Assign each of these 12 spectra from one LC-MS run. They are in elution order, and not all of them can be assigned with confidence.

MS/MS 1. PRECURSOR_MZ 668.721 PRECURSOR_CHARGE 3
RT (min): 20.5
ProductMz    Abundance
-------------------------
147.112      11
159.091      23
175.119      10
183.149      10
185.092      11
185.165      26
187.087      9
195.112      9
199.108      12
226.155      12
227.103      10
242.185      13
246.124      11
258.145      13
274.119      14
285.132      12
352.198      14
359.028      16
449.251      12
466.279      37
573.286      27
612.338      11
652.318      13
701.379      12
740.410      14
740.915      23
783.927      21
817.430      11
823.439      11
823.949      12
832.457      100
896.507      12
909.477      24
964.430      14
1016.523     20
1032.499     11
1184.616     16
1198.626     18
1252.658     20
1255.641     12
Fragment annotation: 832.46 is y15^2+ | 466.28 is y4 | 185.17 is a2 | 740.92 is y13^2+ 13C | 783.93 is y14^2+ | 1252.66 is y11-17 | 1016.52 is y9 | 740.41 is y13^2+ | 352.20 is y3-17 | 242.19 is int IK | 896.51 is y16^2+ | 823.95 is y15-17^2+ | 226.16 is int KP | 449.25 is y4-17 | 199.11 is int PT | 823.44 is y15-18^2+ | 185.09 is int PS | 175.12 is y1 | 195.11 is int PP
Interpretation: VIKPSPLPRPTTHNPPPR
Confidence in the match: high, 90%
Elemental formula: C91H150N28O23 | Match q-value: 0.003 | Specificity: one end was not made by the enzyme

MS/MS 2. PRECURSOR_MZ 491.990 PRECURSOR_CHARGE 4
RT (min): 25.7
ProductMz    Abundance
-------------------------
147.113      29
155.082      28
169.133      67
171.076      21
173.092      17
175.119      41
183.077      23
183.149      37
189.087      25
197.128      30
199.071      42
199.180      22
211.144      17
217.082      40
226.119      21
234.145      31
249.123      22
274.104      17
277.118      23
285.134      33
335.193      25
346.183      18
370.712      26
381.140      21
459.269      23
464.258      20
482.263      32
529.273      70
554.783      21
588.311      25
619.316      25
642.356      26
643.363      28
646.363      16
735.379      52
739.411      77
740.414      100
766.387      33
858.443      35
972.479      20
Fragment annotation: 766.39 is y6 | 482.26 is y4 | 234.15 is y2 | 147.11 is y1 | 619.32 is y5 | 335.19 is y3 | 183.08 is b2-18 | 173.09 is a2
Interpretation: EASEPVTDGANKFHFTSK
Confidence in the match: high, 90%
Elemental formula: C86H129N23O30 | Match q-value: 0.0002 | Specificity: one end was not made by the enzyme

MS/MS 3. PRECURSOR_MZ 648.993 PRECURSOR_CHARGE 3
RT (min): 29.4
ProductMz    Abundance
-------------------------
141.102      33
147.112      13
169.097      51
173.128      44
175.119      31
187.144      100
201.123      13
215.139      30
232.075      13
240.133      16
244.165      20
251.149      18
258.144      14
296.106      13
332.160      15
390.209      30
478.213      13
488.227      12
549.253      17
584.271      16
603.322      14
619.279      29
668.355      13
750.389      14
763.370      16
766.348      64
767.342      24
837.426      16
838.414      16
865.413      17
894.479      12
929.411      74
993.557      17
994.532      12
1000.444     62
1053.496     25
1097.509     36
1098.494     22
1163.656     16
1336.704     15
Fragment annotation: 187.14 is a2 | 215.14 is b2 | 865.41 is y15^2+ | 993.56 is y8 | 1163.66 is y10 | 258.14 is y2-18 | 147.11 is y1 | 668.36 is y12^2+ | 894.48 is y7 | 488.23 is y4
Interpretation: TLAC(+57.02)YGDAVVLRHPDEK picked at isotope +1
Confidence in the match: high, 90%
Elemental formula: C84H134N24O27S | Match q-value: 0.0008

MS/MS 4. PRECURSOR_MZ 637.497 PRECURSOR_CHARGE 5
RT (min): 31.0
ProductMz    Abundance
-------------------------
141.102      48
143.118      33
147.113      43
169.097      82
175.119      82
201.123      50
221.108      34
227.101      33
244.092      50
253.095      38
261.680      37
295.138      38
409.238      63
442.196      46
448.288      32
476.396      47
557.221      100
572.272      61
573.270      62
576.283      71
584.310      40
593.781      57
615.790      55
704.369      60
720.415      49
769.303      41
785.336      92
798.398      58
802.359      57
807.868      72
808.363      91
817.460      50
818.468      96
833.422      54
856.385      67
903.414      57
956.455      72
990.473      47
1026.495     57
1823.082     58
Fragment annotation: 557.22 is int PSQED | 808.36 is y14^2+ 13C | 956.46 is y8 | 807.87 is y14^2+ | 576.28 is y5 | 856.39 is y15^2+ | 409.24 is b4-17 | 704.37 is y6 | 798.40 is b7 | 1026.50 is b9 | 147.11 is y1
Interpretation: IKPSQEDLDQMDAPAADNTWHDKPNMSK picked at isotope +1
Confidence in the match: high, 90%
Elemental formula: C134H208N38O48S2 | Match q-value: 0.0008

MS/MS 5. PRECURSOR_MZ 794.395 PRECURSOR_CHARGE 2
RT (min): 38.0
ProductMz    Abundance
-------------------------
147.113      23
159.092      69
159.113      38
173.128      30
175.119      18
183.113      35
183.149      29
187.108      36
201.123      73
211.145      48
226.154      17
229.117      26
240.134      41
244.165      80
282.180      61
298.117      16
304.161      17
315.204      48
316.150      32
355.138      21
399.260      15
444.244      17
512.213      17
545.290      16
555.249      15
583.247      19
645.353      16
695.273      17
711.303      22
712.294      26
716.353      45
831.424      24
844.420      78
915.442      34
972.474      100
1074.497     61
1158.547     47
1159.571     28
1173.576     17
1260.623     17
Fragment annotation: 972.47 is y11 | 244.17 is y2 | 844.42 is y9 | 201.12 is b2 | 159.09 is immonium W | 282.18 is b3-18 | 315.20 is y3 | 1158.55 is y12 | 716.35 is y7 | 159.11 is int SV-28 | 187.11 is int SV | 183.11 is b2-18 | 915.44 is y10 | 316.15 is int SVE | 173.13 is a2 | 229.12 is int VE | 147.11 is y1 | 226.15 is y2-18 | 444.24 is y4 | 545.29 is y5
Interpretation: ISVEWGAGAGNTEAPK picked at isotope +1
Confidence in the match: very high, 99%
Elemental formula: C69H107N19O24 | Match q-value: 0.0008

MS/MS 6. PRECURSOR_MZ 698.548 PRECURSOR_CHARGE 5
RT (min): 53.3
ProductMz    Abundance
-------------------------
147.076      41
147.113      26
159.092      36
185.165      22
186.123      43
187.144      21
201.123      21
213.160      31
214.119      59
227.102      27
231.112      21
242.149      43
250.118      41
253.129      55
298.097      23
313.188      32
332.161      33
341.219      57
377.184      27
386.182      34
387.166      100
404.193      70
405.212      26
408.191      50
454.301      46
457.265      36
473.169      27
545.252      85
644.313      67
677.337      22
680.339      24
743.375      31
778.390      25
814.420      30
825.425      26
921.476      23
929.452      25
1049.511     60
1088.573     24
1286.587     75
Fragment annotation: 545.25 is y4 | 1286.59 is y11 | 644.31 is y5 | 408.19 is y3 | 147.08 is a2 | 313.19 is int VNV | 814.42 is y7 | 377.18 is int NYV | 473.17 is int PMED | 147.11 is y1 | 405.21 is int LQY | 929.45 is y8
Interpretation: SSNYVNVIVADKQEHLQYLPMEDAVVHC(+57.02)TK picked at isotope +1
Confidence in the match: high, 85%
Elemental formula: C152H239N41O49S2 | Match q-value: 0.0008

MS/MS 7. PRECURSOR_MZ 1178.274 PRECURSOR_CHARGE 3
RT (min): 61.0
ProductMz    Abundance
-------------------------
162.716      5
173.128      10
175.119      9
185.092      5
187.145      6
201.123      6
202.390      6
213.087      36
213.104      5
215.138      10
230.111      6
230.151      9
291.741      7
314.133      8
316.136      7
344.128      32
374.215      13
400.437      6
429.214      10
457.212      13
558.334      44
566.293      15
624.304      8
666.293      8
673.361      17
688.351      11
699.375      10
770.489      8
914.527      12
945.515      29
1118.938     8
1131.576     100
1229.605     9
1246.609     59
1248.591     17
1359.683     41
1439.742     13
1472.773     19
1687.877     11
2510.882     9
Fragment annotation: 1131.58 is y11 | 1246.61 is y12 | 558.33 is y5 | 1359.68 is y13 | 213.09 is int PD | 344.13 is int PDM | 945.52 is y9 | 1472.77 is y14 | 673.36 is y6 | 566.29 is y11^2+ | 457.21 is int PDML | 374.22 is y3 | 173.13 is a2 | 215.14 is int IT | 230.15 is int TK | 175.12 is y1 | 314.13 is int TPD | 201.12 is b2 | 187.15 is int IT-28 | 185.09 is int PD-28
Interpretation: VTPDMLGSTGSITITKEDTIILN(+0.98)GEGSKDAIAQR
Confidence in the match: high, 90%
Elemental formula: C149H254N40O56S | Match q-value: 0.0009

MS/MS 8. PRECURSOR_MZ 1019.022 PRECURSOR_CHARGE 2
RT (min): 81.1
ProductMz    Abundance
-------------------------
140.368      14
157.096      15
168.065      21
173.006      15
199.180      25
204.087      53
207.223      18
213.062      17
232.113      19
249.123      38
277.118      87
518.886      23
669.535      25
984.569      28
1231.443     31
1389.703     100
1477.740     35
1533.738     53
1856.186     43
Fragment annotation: 1389.70 is y12 | 277.12 is b2 | 1533.74 is y14 | 249.12 is a2
Interpretation: EFLLGSPSSTELVEC(+57.02)VIR picked at isotope +1
Confidence in the match: low, 60%

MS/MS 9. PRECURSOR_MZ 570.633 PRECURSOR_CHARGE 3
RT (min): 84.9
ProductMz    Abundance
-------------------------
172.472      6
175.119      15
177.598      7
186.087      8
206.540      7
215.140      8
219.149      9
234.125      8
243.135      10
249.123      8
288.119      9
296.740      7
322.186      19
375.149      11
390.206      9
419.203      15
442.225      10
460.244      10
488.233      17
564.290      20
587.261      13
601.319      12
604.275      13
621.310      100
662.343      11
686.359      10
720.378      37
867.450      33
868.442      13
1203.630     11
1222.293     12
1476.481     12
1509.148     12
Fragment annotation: 621.31 is y5 | 720.38 is y6 | 867.45 is y7 | 564.29 is y4 | 322.19 is y2 | 488.23 is b5 | 419.20 is y3-17 | 175.12 is y1 | 604.28 is y5-17 | 601.32 is b6 | 375.15 is b4 | 243.14 is int IE | 288.12 is b3 | 215.14 is int IE-28 | 186.09 is int GQ
Interpretation: TGESLIIEFVGQNFR
Confidence in the match: very high, 99%
Elemental formula: C77H120N20O24 | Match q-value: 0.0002 | Specificity: one end was not made by the enzyme

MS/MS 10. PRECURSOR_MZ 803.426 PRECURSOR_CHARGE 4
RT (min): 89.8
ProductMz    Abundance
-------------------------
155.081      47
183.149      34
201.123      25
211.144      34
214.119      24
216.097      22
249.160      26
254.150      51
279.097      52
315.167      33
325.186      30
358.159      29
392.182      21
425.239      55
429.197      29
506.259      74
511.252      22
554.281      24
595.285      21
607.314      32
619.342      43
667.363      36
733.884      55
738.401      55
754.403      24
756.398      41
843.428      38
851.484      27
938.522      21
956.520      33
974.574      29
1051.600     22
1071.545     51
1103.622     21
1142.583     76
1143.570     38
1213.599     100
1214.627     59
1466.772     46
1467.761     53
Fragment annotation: 1142.58 is y11 | 506.26 is y5 | 733.88 is y15^2+ | 425.24 is int PLVD | 279.10 is int YD | 1071.55 is y10 | 254.15 is int PGV | 155.08 is int PG | 1466.77 is y15 | 619.34 is y6 | 756.40 is y7 | 843.43 is y8 | 667.36 is int PLVDEL | 211.14 is int PL | 183.15 is int PL-28 | 315.17 is y3-17 | 956.52 is y9 | 607.31 is y12^2+ | 325.19 is int PGVA | 429.20 is int DELA | 358.16 is int DEL | 201.12 is b2 | 554.28 is int PLVDE | 214.12 is int VN | 754.40 is b7 | 511.25 is int PGVAAD | 1051.60 is b10 | 216.10 is int NT | 392.18 is int LYD | 938.52 is b9
Interpretation: LSPLVDELALYDVVNTPGVAADLSHISSNAK picked at isotope +2
Confidence in the match: high, 90%
Elemental formula: C142H230N36O48 | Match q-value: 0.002

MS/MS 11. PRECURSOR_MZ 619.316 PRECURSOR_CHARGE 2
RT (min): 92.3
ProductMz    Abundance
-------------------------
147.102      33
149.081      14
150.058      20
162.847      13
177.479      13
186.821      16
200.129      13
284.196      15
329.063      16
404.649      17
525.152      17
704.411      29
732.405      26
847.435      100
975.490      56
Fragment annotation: 847.44 is b7 | 975.49 is b8 | 704.41 is a6 | 732.41 is b6 | 150.06 is y1
Interpretation: SLRDFLDQLM
Confidence in the match: high, 90%
Elemental formula: C54H88N14O17S | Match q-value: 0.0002 | Specificity: one end was not made by the enzyme

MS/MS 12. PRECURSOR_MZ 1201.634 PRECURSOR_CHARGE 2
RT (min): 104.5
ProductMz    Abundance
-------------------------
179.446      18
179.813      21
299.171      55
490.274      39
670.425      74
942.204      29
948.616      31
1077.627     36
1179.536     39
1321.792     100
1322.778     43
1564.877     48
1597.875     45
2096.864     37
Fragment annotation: 1321.79 is y13 | 670.43 is y6 | 299.17 is b3
Interpretation: AVQLFNMC(+57.02)DPAAILADATLLPR picked at isotope +2
Confidence in the match: low, 60%

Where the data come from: Source species: Madurella mycetomatis. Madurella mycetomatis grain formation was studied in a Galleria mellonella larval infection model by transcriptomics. The sample: strain: MM55; material: mycelia; treatment: iron limitation; time: 7 days; medium: iron-deplete yeast nitrogen base with glucose and glutamine, pH 6.5; extract: SDS lysate, FASP tryptic digest. enzyme=trypsin. Fragmentation: HCD; instrument: Q Exactive.